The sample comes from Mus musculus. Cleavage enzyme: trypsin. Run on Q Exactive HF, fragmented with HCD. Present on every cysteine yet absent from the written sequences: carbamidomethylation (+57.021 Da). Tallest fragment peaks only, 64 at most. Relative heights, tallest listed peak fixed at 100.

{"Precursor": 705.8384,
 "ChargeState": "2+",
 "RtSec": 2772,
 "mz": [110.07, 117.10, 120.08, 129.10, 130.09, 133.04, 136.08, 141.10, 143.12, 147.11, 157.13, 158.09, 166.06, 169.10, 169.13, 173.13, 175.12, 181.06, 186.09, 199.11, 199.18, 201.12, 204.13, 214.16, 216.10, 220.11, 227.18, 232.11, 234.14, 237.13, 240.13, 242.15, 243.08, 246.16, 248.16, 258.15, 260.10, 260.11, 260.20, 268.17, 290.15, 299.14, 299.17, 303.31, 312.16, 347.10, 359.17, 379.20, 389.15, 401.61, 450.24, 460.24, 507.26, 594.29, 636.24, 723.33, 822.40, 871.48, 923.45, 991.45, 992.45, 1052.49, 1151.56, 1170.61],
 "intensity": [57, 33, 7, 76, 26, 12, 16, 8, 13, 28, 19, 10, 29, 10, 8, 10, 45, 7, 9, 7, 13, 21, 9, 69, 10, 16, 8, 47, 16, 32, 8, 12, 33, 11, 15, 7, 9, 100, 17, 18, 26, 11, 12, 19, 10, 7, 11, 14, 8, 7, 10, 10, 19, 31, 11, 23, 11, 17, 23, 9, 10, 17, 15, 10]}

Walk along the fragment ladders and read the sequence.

The uncharged mass of the precursor at m/z 705.8384 (2+) is 1409.662 Da.

y fragments, read from the C-terminus, starting with one water and one proton (19.018):
y1 147.11: +128.09 = K
y2 248.16: +101.05 = T
y3 379.20: +131.04 = M
y4 450.24: +71.04 = A
y5 507.26: +57.02 = G
y6 594.29: +87.03 = S
y7 723.33: +129.04 = E
y8 822.40: +99.07 = V
y9 923.45: +101.05 = T
y10 1052.49: +129.04 = possibly E
y11 1151.56: +99.07 = V
From the last y ion up to MH+: 259.11 = a gap consistent with C(+57.02) + V, or M + Q

From a start of one proton (1.007), the b ions read from the N-terminal end:
b2 260.11: +259.10 = a gap consistent with C(+57.02) + V, or M + Q
b3 359.17: +99.06 = V

From these steps alone: (259.10 Da)V(129.04 Da)TVESGAMTK.

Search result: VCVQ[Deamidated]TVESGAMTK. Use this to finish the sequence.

The gap of 259.10 is VC[Carbamidomethyl], calculated 259.099.
The gap of 129.04 is Q[Deamidated], calculated 129.043.
Its calculated mass is 1409.653 Da, and the precursor gives 1409.662.

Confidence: 0.99
Identified fragments: 147.11 y1, 248.16 y2, 379.20 y3, 450.24 y4, 507.26 y5, 594.29 y6, 723.33 y7, 822.40 y8, 923.45 y9, 1052.49 y10, 1151.56 y11, 260.11 b2, 359.17 b3, 129.10 y1-H2O, 130.09 y1-NH3, 232.11 a2, 216.10 int(SGA), 389.15 int(CVQ[Deamidated]), 133.04 immonium C(cam)